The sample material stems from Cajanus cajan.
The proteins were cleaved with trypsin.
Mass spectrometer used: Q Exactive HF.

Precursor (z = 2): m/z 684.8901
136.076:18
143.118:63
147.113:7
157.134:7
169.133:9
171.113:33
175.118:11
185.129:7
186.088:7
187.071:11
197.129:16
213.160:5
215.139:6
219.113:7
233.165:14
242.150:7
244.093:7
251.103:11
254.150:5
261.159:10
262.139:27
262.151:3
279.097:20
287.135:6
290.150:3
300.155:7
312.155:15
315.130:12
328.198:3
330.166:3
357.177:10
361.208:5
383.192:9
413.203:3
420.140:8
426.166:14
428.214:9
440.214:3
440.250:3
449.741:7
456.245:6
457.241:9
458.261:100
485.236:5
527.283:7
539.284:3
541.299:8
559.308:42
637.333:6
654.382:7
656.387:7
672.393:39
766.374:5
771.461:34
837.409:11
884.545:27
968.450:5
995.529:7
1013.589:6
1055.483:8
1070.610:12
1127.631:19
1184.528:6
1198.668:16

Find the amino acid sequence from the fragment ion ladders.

With a charge of 2+, the precursor at m/z 684.8901 amounts to 1367.766 Da as a neutral molecule.

The y ladder begins at 19.018 (water plus a proton) and is read from the C-terminus:
y1 147.113: +128.095 = K
y2 262.139: +115.026 = D
y3 361.208: +99.069 = V
y4 458.261: +97.053 = P
y5 559.308: +101.047 = T
y6 672.393: +113.085 = L/I
y7 771.461: +99.068 = V
y8 884.545: +113.084 = L/I
y9 1013.589: +129.044 = E
y10 1070.610: +57.021 = G
y11 1127.631: +57.021 = G
y12 1198.668: +71.037 = A
From the final y ion to the full peptide (MH+): 170.10 = a gap that may be A + V, or G + L/I (this step gives no order)

Here is the b series, read from the N-terminus and starting from a proton (1.007):
b2 171.113: +170.106 = a gap that may be A + V, or G + L/I (this step gives no order)
b3 242.150: +71.037 = A
b? 485.236: +243.086 = a gap that may be D + Q, or E + N, or G + W (this step gives no order)

Combined: {170.106}AGGELVLTPVDK. These steps give only the mass of each gap. Each L may be isoleucine.

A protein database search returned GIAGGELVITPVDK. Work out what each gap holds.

170.106 = GI (calculated 170.106)
Whole peptide: calculated 1367.766 Da, measured 1367.766.

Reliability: almost certain
Labelled peaks:
147.113	y1
262.139	y2
361.208	y3
458.261	y4
559.308	y5
672.393	y6
771.461	y7
884.545	y8
1013.589	y9
1070.610	y10
1127.631	y11
1198.668	y12
171.113	b2
242.150	b3
485.236	b6
440.250	y4-H2O
541.299	y5-H2O
654.382	y6-H2O
143.118	a2
457.241	a6
157.134	int(IA-CO)
169.133	int(PV-CO)
185.129	int(IA)
186.088	int(AGG)
187.071	int(GE)
197.129	int(PV)
213.160	int(LV)
215.139	int(IT)
244.093	int(GGE)
300.155	int(GEL)
312.155	int(PVD)
315.130	int(AGGE)
357.177	int(GGEL)
413.203	int(TPVD)